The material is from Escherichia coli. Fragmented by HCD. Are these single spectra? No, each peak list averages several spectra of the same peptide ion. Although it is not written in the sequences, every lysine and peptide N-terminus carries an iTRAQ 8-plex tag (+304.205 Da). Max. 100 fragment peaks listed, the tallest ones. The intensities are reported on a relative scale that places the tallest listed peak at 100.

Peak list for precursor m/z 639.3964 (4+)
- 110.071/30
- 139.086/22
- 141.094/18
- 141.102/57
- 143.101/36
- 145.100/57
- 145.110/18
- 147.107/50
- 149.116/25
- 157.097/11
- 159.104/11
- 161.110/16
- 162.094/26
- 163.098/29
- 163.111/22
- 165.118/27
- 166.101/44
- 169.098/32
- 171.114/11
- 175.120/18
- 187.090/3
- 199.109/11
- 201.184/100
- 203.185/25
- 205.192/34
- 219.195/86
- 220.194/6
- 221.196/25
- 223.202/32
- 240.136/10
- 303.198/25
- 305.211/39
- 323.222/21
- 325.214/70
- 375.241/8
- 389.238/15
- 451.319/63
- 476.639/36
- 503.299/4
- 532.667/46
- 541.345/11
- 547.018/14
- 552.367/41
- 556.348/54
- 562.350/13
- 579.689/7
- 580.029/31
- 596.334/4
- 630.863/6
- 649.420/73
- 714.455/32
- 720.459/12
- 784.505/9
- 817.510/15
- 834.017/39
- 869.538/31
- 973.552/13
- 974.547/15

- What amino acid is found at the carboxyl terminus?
  K (lysine).

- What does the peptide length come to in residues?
  Its length is 13 residues.

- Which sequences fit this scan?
  KKEEPAAAPAPTK
How sure: 99%

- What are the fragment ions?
  240.14 int. PAA, 305.21 tag ion, 325.21 y3++, 451.32 y1+, 476.64 b4+++, 532.67 b6+++, 552.37 y2+, 556.35 b7+++, 580.03 b8+++, 649.42 y3+, 714.46 b4++, 720.46 y4+, 817.51 y5+, 834.02 b7++, 869.54 b8++

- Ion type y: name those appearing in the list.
  y1, y2, y3, y4 and y5.

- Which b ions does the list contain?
  b4, b6, b7 and b8.

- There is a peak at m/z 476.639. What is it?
  The identity of the m/z 476.639 peak is b4+++: the first 4 residues (KKEE), charge 3+.